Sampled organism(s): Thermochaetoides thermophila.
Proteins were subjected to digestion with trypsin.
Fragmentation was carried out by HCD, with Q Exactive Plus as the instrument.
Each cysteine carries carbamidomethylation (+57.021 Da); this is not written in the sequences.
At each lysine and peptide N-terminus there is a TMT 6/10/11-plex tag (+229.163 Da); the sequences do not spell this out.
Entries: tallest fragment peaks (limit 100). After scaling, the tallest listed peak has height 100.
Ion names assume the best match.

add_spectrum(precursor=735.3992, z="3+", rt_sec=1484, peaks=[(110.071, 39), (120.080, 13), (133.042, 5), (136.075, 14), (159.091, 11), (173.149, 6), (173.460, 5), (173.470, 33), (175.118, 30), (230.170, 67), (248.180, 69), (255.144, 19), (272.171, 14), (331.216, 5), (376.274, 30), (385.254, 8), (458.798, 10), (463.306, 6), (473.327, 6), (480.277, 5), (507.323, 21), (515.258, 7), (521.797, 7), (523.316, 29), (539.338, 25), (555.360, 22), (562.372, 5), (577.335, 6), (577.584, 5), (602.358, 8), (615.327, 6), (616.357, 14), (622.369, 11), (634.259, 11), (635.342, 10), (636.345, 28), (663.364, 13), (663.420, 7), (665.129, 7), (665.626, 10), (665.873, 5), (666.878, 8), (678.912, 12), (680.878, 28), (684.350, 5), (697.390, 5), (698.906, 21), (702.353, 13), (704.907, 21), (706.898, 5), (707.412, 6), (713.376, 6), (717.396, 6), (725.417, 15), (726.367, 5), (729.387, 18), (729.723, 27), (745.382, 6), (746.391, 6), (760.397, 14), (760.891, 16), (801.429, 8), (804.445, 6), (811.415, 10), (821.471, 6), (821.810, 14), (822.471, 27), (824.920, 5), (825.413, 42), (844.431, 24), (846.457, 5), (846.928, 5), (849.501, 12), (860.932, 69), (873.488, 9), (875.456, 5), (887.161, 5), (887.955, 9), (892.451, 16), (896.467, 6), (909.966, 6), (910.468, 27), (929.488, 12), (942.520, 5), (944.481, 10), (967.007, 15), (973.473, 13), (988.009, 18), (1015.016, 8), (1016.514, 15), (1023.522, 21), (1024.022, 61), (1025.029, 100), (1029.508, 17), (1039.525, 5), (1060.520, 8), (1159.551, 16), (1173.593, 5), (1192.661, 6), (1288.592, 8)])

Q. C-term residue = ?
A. R (arginine).

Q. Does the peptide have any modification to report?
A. No, nothing to report.

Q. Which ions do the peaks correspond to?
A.
mz,ion
175.118,y(1)
272.171,y(2)
385.254,y(3)
555.360,y(5)
844.431,y(7)
973.473,y(8)
1159.551,y(9)
1288.592,y(10)
887.955,y(12)^2
458.798,b(4)^2
523.316,b(5)^2
616.357,b(6)^2
680.878,b(7)^2
760.891,b(8)^2
825.413,b(9)^2
860.932,b(10)^2
910.468,b(11)^2
967.007,b(12)^2
255.144,y(2)-NH3
729.387,parent-H2O^3
729.723,parent-NH3^3
133.042,immonium C(cam)
159.091,immonium W
230.170,whole tag

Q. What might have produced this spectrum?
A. SLKEEWECEAVLPR, probability 0.99

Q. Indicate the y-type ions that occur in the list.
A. y1, y2, y3, y5, y7, y8, y9, y10 and y12.